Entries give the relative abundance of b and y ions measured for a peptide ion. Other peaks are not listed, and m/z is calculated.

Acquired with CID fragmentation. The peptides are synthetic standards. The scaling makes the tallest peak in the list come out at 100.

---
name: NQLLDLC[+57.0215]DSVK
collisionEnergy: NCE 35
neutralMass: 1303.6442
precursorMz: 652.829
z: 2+
x: [243.109,246.181,304.639,333.213,356.193,361.181,448.240,469.277,475.237,531.779,584.304,595.808,608.271,697.388,721.355,836.382,857.419,949.466,972.445,1059.478,1062.550,1158.546]
RelativeIntensity: [45,1,1,6,59,1,10,29,2,9,13,10,38,10,23,100,6,95,6,2,91,7]
assignment: ["b2","y2","y5++","y3","b3","y6++","y4","b4","y8++","y9++","b5","y10++","y5","b6","y6","y7","b7","y8","b8","b9","y9","b10"]

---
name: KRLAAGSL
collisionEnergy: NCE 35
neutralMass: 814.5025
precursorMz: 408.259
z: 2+
x: [132.102,219.134,235.166,270.684,276.155,285.203,299.195,342.711,344.211,347.193,398.287,469.325,531.314,540.362,597.383,684.415,687.415]
RelativeIntensity: [23,34,2,6,13,12,10,100,8,13,33,30,8,46,50,25,18]
assignment: ["y1","y2","b4++","b5++","y3","b2","b6++","b7++","y7++","y4","b3","b4","y6","b5","b6","b7","y7"]

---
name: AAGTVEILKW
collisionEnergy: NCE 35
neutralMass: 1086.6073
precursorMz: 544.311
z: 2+
x: [205.097,301.151,333.192,394.239,400.219,442.266,444.763,446.276,473.274,508.792,529.262,559.360,642.346,688.403,755.430,787.471,883.525,888.519,945.540]
RelativeIntensity: [36,4,30,3,6,8,2,10,4,6,6,7,12,20,44,14,100,2,13]
assignment: ["y1","b4","y2","y6++","b5","b9++","y7++","y3","y8++","y9++","b6","y4","b7","y5","b8","y6","b9","y7","y8"]

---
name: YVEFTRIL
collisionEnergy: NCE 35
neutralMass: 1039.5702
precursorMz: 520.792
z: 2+
x: [245.186,263.139,389.727,392.182,398.703,401.287,439.261,455.245,502.335,539.250,640.298,649.403,778.446,796.399,877.514,909.483]
RelativeIntensity: [8,43,24,16,13,7,3,49,34,6,3,31,100,13,2,18]
assignment: ["y2","b2","y6++","b3","b6++","y3","y7++","b7++","y4","b4","b5","y5","y6","b6","y7","b7"]

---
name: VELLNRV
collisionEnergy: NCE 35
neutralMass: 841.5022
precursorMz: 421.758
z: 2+
x: [229.118,274.187,307.703,342.202,363.219,372.224,388.230,455.286,501.314,614.398,725.430,743.441]
RelativeIntensity: [54,3,6,18,16,3,18,7,29,100,3,6]
assignment: ["b2","y2","y5++","b3","b6++","y6++","y3","b4","y4","y5","b6","y6"]

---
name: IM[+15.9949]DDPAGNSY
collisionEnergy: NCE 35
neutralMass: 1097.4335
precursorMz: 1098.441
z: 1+
x: [491.181,511.215,588.233,608.267,659.271,716.292,723.294,830.335,838.321,917.367,985.357]
RelativeIntensity: [7,1,2,100,33,18,12,56,10,55,2]
assignment: ["b4","y5","b5","y6","b6","b7","y7","b8","y8","b9","y9"]

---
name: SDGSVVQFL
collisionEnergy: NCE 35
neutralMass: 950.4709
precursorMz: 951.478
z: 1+
x: [407.229,446.188,506.297,545.257,605.366,673.315,692.398,749.419,820.384]
RelativeIntensity: [16,7,17,18,3,40,4,8,100]
assignment: ["y3","b5","y4","b6","y5","b7","y6","y7","b8"]

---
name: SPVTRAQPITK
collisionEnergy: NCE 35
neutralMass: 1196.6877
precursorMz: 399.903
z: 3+
x: [185.092,229.652,248.160,271.158,284.160,361.245,370.706,385.208,407.251,458.297,507.309,526.298,555.835,740.405]
RelativeIntensity: [7,2,1,2,3,1,100,1,2,48,70,2,9,1]
assignment: ["b2","y4++","y2","b5++","b3","y3","b7++","b4","y7++","y4","y9++","b10++","y10++","b7"]